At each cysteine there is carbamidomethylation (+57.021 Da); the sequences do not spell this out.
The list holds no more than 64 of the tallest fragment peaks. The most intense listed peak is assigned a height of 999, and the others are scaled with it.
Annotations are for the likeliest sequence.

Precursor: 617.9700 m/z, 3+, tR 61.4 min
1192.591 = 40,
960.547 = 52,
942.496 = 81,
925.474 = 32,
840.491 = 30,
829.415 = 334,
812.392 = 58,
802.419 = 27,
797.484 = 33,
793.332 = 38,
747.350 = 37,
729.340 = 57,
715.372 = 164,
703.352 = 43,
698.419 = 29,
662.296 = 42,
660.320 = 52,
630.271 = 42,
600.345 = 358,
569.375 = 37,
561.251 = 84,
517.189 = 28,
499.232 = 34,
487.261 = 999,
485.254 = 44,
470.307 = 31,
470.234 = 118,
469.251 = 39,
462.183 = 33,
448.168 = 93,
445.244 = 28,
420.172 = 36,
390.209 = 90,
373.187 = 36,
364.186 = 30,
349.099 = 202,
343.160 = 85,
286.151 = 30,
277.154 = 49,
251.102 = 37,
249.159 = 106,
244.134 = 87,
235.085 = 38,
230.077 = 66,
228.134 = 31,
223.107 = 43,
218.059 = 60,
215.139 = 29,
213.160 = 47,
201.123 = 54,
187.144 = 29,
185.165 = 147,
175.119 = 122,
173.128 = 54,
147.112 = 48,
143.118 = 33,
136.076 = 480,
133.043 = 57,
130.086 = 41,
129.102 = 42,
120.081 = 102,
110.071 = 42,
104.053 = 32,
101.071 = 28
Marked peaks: 175.119 (y1+), 390.209 (y3+), 487.261 (y4+), 244.134 (y4++), 600.345 (y5+), 715.372 (y6+), 829.415 (y7+), 942.496 (y8+), 1192.591 (y10+), 213.160 (b2+), 373.187 (b3+), 561.251 (b5+), 660.320 (b6+), 747.350 (b7+), 286.151 (y2-NH3+), 469.251 (y4-H2O+), 470.234 (y4-NH3+), 812.392 (y7-NH3+), 925.474 (y8-NH3+), 729.340 (b7-H2O+), 185.165 (a2+), 218.059 (int CG), 223.107 (int SY-CO), 228.134 (int LN), 230.077 (int ND), 249.159 (int YL-CO), 251.102 (int SY), 277.154 (int YL), 343.160 (int LND), 349.099 (int CGM), 364.186 (int SYL), 448.168 (int VCGM), 101.071 (imm. Q), 104.053 (imm. M), 133.043 (imm. C(cam)), 136.076 (imm. Y)
Sequence: LVCGMVSYLNDLPSQR
Estimated probability: 90%
Modified residues: only the fixed ones | Chemical formula: C79H130N22O25S2 | Theoretical neutral mass: 1850.9019 Da | Precursor mass error: -7.4 ppm | Explained intensity: 80% | Bonds covered: 12 of 15 | Protein: Peroxisomal acyl-coenzyme A oxidase 1 (ACOX1, Q15067)

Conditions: The biological material was derived from Homo sapiens. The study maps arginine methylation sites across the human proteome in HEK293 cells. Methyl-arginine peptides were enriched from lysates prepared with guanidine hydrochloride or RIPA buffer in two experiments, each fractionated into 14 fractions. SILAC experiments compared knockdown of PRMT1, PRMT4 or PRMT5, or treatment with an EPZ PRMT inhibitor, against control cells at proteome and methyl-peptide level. Sample details: strain: HEK293; material: cells; extract: total proteome; method: SILAC labelling; fraction: 07. Enzyme: trypsin. Ion dissociation was performed by HCD.